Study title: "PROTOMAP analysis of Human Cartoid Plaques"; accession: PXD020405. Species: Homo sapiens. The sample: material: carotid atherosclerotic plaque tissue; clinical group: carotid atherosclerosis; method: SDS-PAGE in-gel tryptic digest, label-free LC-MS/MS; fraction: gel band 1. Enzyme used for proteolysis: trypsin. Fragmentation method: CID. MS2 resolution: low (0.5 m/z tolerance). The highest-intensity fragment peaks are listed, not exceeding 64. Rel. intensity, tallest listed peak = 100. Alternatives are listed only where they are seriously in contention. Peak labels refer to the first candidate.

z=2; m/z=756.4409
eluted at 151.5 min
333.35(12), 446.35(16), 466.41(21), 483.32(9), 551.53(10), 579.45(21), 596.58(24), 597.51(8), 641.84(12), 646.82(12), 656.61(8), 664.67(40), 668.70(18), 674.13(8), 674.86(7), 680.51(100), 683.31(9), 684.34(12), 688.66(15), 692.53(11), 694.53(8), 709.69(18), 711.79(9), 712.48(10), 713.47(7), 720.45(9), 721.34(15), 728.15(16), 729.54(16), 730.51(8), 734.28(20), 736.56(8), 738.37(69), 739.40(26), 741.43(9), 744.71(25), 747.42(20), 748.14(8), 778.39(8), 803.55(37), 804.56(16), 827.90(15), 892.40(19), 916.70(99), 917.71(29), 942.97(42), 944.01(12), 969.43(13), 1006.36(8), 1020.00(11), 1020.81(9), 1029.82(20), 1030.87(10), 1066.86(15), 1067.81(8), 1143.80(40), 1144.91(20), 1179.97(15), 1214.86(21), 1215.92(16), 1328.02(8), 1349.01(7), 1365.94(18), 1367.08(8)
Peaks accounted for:
y2 +E[Carbamidomethyl]K 333.35
y3 +I 446.35
y5 +EI 688.66
y6 +D 803.55
y7 +I 916.70
y8 +I 1029.82
y9 +N 1143.80
y10 +A 1214.86
y11 +I 1328.02
y11++ 664.67
b6 596.58
b7 +I 709.69
b10 +DEI 1066.86
b11 +I 1179.97
b12 +E[Carbamidomethyl] 1365.94
b5-NH3 466.41
b6-NH3 579.45
b7-NH3 692.53
b12-NH3 1349.01
b6 M+1 597.51
y6 M+1 804.56
y7 M+1 917.71
y8 M+1 1030.87
b10 M+1 1067.81
y9 M+1 1144.91
y10 M+1 1215.92
b12 M+1 1367.08
Sequence: IAIANIIDEIIE[Carbamidomethyl]K
Certainty: probable, 90%
Alternative assignments: n/a
Modifications: carbamidomethylation on E12; Precursor mass error: +4.4 ppm; Matched intensity: 48%; Bond coverage: 10 of 12; Species: Homo sapiens; Neutral mass: 1510.867 Da